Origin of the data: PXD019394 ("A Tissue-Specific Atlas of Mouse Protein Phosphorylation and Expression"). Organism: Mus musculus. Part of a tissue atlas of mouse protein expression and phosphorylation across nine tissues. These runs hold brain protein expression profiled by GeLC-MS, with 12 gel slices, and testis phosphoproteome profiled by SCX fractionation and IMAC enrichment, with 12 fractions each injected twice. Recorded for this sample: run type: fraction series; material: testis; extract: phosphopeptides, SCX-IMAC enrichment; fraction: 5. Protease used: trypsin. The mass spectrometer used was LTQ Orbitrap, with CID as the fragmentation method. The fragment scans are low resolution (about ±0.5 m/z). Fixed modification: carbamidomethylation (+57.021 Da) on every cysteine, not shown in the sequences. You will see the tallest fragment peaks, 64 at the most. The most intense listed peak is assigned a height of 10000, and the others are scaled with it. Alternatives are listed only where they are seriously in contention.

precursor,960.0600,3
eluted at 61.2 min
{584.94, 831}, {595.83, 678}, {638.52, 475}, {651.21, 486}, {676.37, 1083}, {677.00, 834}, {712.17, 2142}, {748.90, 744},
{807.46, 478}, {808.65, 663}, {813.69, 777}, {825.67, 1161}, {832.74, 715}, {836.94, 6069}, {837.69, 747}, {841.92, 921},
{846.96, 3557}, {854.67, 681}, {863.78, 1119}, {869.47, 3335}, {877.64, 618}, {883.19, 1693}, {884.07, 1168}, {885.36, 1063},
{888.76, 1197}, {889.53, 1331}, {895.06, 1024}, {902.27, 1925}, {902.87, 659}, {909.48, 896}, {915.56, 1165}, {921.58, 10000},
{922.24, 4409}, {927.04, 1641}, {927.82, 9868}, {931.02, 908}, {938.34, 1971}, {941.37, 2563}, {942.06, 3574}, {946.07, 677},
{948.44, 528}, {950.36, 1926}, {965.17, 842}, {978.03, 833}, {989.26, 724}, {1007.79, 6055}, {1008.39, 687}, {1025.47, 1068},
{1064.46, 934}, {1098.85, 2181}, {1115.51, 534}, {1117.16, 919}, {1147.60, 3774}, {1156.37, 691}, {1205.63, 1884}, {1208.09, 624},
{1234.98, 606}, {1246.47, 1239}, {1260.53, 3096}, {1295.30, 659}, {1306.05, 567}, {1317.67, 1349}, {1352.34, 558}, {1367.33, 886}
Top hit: S[Phospho]SSQDS[Phospho]LDESMEAYWTELENIKR
Est. probability: 25%
Other candidates: SSS[Phospho]QDS[Phospho]LDESMEAYWTELENIKR (confidence 15%); SS[Phospho]SQDS[Phospho]LDESMEAYWTELENIKR (confidence 15%); S[Phospho]SS[Phospho]QDSLDESMEAYWTELENIKR (confidence 15%)
The site of the modification is ambiguous.
Precursor neutral mass: 2877.158 Da
Interpreted peaks, taking the likeliest candidate: {"676.37": "y(10)^2", "712.17": "y(11)^2", "836.94": "b(14)-H2O^2", "841.92": "y(13)^2", "885.36": "y(14)^2", "927.82": "precursor-H3PO4^3", "950.36": "y(15)^2", "989.26": "b(16)^2", "1007.79": "y(16)^2", "1064.46": "y(17)^2", "1147.60": "y(18)^2", "1156.37": "y(19)-H3PO4^2"}